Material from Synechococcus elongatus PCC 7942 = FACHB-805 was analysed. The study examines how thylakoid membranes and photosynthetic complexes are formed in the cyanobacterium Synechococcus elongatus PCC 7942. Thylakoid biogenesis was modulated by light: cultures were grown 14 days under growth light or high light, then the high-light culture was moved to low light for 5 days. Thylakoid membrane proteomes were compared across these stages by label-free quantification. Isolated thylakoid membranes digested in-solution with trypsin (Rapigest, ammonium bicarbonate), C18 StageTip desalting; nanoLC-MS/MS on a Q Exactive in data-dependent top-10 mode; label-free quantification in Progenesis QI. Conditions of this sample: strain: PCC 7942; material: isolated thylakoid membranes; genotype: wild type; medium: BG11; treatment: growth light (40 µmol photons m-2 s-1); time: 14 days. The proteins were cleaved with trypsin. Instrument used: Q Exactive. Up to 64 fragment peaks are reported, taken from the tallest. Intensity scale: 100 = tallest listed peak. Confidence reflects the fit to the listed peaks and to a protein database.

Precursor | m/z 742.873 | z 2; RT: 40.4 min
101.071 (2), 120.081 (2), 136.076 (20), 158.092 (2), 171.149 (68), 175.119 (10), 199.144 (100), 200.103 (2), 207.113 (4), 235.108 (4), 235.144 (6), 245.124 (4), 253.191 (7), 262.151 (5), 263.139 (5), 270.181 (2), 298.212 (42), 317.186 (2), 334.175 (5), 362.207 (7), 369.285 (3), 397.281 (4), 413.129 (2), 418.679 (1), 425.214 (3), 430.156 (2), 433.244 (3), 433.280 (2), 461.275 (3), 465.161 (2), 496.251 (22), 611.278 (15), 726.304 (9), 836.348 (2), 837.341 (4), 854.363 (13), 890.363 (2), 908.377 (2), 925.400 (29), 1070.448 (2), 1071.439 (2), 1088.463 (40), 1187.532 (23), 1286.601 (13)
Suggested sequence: VVVVYAQDDAYSR
Confidence: 99%
Elemental formula: C66H101N17O22
Theoretical neutral mass: 1483.7307 Da
Cleavages seen: 11 of 12
Source protein: Branched-chain amino-acid ABC transport system periplasmic binding protein (SEA0029, Q935X0)
Species: Synechococcus elongatus
Annotated peaks: 101.071 [Q immonium] | 136.076 [Y immonium] | 158.092 [y1-NH3] | 171.149 [a2] | 175.119 [y1] | 199.144 [b2] | 200.103 [int(AQ)] | 207.113 [int(YA-CO)] | 235.108 [int(YA)] | 235.144 [int(VY-CO)] | 245.124 [y2-NH3] | 262.151 [y2] | 263.139 [int(VY)] | 298.212 [b3] | 334.175 [int(VYA)] | 362.207 [int(VVY)] | 369.285 [a4] | 397.281 [b4] | 418.679 [y7-H2O++] | 425.214 [y3] | 430.156 [int(AQDD)] | 433.244 [int(VVYA)] | 461.275 [int(VVVY)] | 465.161 [int(DDAY)] | 496.251 [y4] | 611.278 [y5] | 726.304 [y6] | 836.348 [y7-H2O] | 837.341 [y7-NH3] | 854.363 [y7] | 908.377 [y8-NH3] | 925.400 [y8] | 1070.448 [y9-H2O] | 1071.439 [y9-NH3] | 1088.463 [y9] | 1187.532 [y10] | 1286.601 [y11]